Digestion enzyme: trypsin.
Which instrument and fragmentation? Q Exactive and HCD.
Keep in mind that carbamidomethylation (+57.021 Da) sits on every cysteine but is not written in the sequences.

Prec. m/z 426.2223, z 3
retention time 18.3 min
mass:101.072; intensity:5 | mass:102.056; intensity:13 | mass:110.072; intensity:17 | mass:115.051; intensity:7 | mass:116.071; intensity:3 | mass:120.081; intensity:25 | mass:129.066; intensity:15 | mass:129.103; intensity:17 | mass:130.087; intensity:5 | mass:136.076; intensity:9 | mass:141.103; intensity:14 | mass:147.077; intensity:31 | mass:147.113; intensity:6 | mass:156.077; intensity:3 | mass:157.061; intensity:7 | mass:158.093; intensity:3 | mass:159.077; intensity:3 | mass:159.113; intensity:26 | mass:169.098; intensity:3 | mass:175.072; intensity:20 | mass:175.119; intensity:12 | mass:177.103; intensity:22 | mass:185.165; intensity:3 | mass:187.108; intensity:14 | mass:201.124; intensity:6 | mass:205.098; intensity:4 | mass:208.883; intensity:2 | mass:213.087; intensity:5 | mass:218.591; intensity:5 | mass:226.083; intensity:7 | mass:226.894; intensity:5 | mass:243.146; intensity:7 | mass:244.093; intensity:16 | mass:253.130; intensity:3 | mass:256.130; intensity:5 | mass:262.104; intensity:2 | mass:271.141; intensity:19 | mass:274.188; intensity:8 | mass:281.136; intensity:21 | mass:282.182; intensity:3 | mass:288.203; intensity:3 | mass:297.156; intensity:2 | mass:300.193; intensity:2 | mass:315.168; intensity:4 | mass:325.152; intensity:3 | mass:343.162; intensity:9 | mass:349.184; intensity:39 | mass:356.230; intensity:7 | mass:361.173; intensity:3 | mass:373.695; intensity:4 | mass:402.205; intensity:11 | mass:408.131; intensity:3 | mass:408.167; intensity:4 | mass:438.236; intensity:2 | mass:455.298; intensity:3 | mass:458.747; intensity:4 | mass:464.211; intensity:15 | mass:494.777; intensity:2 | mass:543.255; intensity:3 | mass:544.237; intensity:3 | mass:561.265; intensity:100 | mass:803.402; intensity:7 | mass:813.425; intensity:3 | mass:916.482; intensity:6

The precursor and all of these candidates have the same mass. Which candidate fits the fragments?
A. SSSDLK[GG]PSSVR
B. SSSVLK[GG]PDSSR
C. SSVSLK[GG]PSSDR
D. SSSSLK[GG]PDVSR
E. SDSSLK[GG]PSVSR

Answer: B

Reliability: almost certain
Fragment assignments: 147.077: a(2), 157.061: b(2)-H2O, 158.093: y(1)-NH3, 159.113: int(SV-CO), 169.098: int(SV-H2O), 175.072: b(2), 175.119: y(1), 187.108: int(SV), 213.087: int(PD), 244.093: b(3)-H2O, 262.104: b(3), 281.136: y(5)^2, 282.182: int(SVL-H2O), 300.193: int(SVL), 343.162: b(4)-H2O, 349.184: y(3), 356.230: int(LK[GG]), 361.173: b(4), 402.205: y(6)^2, 455.298: int(VLK[GG]), 458.747: y(7)^2, 464.211: y(4), 543.255: y(5)-H2O, 544.237: y(5)-NH3, 561.265: y(5), 803.402: y(6), 916.482: y(7)